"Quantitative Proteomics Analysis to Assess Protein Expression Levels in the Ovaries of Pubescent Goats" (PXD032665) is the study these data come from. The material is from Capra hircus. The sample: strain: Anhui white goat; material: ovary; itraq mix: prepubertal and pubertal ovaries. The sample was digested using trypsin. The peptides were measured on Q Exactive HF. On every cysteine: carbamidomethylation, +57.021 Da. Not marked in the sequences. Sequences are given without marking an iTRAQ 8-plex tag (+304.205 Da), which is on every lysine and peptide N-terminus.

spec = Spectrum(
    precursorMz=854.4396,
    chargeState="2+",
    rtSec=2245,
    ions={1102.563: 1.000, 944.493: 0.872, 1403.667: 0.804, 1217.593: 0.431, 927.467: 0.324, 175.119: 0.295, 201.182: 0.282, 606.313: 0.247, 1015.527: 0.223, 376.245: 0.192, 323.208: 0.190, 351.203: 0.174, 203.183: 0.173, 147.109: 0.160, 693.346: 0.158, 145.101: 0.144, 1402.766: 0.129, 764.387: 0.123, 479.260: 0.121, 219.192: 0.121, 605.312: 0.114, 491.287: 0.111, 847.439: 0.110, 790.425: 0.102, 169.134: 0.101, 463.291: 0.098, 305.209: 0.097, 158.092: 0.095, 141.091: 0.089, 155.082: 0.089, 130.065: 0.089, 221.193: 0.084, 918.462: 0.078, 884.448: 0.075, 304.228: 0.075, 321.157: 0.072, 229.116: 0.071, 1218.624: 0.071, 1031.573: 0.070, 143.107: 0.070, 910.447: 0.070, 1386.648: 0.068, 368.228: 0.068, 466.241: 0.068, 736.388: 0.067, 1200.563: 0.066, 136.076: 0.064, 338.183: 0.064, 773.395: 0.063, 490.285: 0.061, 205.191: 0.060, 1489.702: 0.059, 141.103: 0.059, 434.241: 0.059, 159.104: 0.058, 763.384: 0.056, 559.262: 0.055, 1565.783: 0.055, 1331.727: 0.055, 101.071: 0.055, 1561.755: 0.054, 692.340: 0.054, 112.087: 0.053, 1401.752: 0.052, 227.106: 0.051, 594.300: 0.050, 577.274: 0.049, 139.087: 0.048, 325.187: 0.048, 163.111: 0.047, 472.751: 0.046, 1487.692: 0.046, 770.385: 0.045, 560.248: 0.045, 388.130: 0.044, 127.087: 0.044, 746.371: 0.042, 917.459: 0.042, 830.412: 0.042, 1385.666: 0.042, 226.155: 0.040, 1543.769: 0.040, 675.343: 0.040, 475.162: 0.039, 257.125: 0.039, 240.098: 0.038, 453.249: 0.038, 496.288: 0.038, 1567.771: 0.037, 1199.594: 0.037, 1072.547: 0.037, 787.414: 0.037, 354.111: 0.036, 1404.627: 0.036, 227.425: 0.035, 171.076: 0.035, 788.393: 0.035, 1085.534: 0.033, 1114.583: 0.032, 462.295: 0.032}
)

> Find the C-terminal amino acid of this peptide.
R = arginine.

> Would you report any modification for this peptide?
Nope.

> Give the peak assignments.
y1 (175.119), y2 (338.183), y3 (466.241), y4 (594.300), y6 (790.425), y7 (847.439), y8 (944.493), y8²⁺ (472.751), y10 (1102.563), y11 (1217.593), b1 (491.287), b2 (606.313), b3 (693.346), b4 (764.387), b6 (918.462), b8 (1114.583), y1-NH3 (158.092), y2-NH3 (321.157), y4-NH3 (577.274), y6-NH3 (773.395), y7-NH3 (830.412), y8-NH3 (927.467), y10-NH3 (1085.534), y11-NH3 (1200.563), b3-H2O (675.343), b4-H2O (746.371), a1 (463.291), a4 (736.388), int PG-CO (127.087), int PG (155.082), int QQ (257.125), int PVQ (325.187), int PGPV (351.203), int PVQQ (453.249), int PGPVQ (479.260), imm(Q) (101.071), imm(R-NH3) (112.087), imm(Y) (136.076)

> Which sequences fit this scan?
1. WDSAPGPVQQYR (prob. 99%)

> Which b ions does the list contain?
b1, b2, b3, b4, b6 and b8.

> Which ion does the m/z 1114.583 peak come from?
That peak, m/z 1114.583, is b8: the first 8 residues (WDSAPGPV), charge 1+.

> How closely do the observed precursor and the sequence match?
From the calculated m/z, 854.4414, an error of -2.2 ppm follows.

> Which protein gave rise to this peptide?
Collagen type XII alpha 1 chain (COL12A1, A0A452F8J7), residues 1950 to 1961 (not unique: other genes encoding it, 2).